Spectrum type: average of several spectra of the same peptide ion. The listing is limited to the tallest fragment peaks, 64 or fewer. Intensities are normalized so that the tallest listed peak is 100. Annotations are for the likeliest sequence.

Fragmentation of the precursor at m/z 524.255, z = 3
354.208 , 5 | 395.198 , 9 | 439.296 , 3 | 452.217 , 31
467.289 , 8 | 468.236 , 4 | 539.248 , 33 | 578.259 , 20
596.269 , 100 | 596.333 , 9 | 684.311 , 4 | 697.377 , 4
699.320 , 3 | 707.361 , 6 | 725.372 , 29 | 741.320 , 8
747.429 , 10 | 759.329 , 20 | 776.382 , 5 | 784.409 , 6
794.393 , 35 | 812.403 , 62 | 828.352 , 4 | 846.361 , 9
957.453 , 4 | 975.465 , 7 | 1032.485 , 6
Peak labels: 395.20 (y3 +YGR), 452.22 (y4 +G), 539.25 (y5 +S), 596.27 (y6 +G), 759.33 (y7 +Y), 846.36 (y8 +S), 354.21 (b3 +KPQ), 467.29 (b4 +I), 596.33 (b5 +E), 725.37 (b6 +E), 812.40 (b7 +S), 975.47 (b8 +Y), 1032.49 (b9 +G), 578.26 (y6-H2O), 741.32 (y7-H2O), 828.35 (y8-H2O), 707.36 (b6-H2O), 794.39 (b7-H2O), 957.45 (b8-H2O), 439.30 (a4), 697.38 (a6), 784.41 (a7), 468.24 (int. PQIE), 684.31 (int. PQIEES)
Putative IDs:
1. KPQIEESYGSGYGR (99%)
Mods: none
Theoretical neutral mass: 1569.7423 Da

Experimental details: The material is from Zea mays. Precursor fragmentation: CID.